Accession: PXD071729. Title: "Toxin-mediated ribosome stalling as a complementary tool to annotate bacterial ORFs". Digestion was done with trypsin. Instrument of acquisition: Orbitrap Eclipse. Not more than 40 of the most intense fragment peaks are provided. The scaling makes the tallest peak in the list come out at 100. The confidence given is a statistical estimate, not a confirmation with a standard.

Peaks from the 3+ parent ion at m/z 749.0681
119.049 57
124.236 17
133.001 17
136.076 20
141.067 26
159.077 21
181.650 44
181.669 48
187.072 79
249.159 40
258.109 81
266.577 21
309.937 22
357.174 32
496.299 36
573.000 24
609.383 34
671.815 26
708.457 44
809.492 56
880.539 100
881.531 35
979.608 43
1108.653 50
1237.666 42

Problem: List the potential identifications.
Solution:
1. GEAVYIFDLEEVATVIALHR [99%]

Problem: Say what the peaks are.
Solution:
136.076	imm. Y
159.077	a2
187.072	b2
258.109	b3
357.174	b4
496.299	y4
609.383	y5
708.457	y6
809.492	y7
880.539	y8
979.608	y9
1108.653	y10

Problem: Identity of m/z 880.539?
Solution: m/z 880.539: y8, the last 8 residues (ATVIALHR), charge 1+.

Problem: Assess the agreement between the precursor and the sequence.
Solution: The theoretical m/z is 749.0670, which gives an error of +1.5 ppm.